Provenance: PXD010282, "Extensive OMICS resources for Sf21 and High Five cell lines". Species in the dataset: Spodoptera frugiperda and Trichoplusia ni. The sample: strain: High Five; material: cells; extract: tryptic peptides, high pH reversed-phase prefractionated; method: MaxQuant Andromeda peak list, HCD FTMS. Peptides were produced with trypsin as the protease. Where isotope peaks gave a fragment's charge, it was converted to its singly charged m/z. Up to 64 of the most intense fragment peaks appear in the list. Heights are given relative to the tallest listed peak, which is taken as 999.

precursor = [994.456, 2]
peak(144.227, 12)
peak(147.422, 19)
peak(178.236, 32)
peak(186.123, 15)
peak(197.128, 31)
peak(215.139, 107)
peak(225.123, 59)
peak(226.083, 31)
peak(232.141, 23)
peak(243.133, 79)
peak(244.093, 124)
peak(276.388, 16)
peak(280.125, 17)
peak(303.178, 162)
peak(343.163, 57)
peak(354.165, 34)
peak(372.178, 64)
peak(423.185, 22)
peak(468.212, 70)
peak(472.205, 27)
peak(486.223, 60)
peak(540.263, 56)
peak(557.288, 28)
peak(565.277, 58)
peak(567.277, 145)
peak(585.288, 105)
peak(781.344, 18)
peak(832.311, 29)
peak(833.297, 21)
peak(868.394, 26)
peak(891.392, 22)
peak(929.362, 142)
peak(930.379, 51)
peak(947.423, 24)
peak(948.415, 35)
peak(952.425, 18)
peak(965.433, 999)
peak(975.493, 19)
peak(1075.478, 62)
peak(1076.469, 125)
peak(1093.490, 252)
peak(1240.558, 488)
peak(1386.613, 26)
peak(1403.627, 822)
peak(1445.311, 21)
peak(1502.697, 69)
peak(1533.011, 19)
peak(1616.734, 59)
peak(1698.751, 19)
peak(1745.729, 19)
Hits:
1) EIENVYFQPSSEFDAGR, probability 0.99
Monoisotopic mass: 1986.8959 Da
Cleavages seen: 12 of 16
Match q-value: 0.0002
Peaks accounted for:
215.139 → a2+
225.123 → b2-H2O+
226.083 → internal EN-H2O
232.141 → y2+
243.133 → b2+
244.093 → internal EN
303.178 → y3+
343.163 → internal ENV
354.165 → b3-H2O+
372.178 → b3+
468.212 → b4-H2O+
486.223 → b4+
565.277 → y5+
567.277 → b5-H2O+
585.288 → b5+
781.344 → y7+
868.394 → y8+
947.423 → y9-H2O+
948.415 → y9-NH3+
965.433 → y9+
1075.478 → y10-H2O+
1076.469 → y10-NH3+
1093.490 → y10+
1240.558 → y11+
1386.613 → y12-NH3+
1403.627 → y12+
1502.697 → y13+
1616.734 → y14+